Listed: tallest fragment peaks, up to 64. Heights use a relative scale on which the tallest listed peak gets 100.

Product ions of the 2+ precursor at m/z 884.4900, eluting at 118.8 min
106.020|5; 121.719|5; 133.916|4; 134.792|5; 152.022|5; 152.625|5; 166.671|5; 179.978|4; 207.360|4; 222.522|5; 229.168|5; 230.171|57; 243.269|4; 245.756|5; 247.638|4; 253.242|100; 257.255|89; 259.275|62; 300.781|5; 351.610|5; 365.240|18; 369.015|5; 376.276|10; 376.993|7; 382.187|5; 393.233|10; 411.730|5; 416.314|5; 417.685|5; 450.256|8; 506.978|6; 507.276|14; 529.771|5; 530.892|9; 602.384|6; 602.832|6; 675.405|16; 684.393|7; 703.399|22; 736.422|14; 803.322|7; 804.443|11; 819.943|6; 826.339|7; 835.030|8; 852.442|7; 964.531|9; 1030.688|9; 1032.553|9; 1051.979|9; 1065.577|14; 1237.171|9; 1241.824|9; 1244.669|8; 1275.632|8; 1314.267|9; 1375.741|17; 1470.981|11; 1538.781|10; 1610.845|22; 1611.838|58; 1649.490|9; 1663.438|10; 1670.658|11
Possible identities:
* (+229.16)-YGGPVTIDC(+57.02)TVK(+229.16), 99%
Formula: C73[13C]8H132N16[15N]2O23S; Monoisotopic mass: 1766.9643 Da; Error: +0.7 ppm; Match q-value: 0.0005; Organism: Mytilus galloprovincialis; Neutral mass: 1766.965 Da; Residues whose order the peaks leave open: P4-V5, I7-D8, C9-V11
Labelled peaks: 230.171 [whole tag]; 365.240 [a1]; 376.276 [y1]; 393.233 [b1]; 450.256 [b2]; 507.276 [b3]; 675.405 [a5]; 703.399 [b5]; 736.422 [y4]; 804.443 [b6]; 964.531 [y6]; 1032.553 [b8]; 1065.577 [y7]; 1244.669 [y9-NH3]; 1275.632 [b10-H2O]; 1375.741 [y11]

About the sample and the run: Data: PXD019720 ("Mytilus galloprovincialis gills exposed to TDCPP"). Sample: Mytilus galloprovincialis. Sample conditions: run type: fraction series; material: gills; mixed conditions: control, solvent control (acetone) and TDCPP 10 µg/L at 7 and 28 days; extract: high pH reversed-phase peptide fraction; fraction: fraction 5. Cleavage enzyme: trypsin. Tandem mass spectra were obtained on LTQ Orbitrap Elite.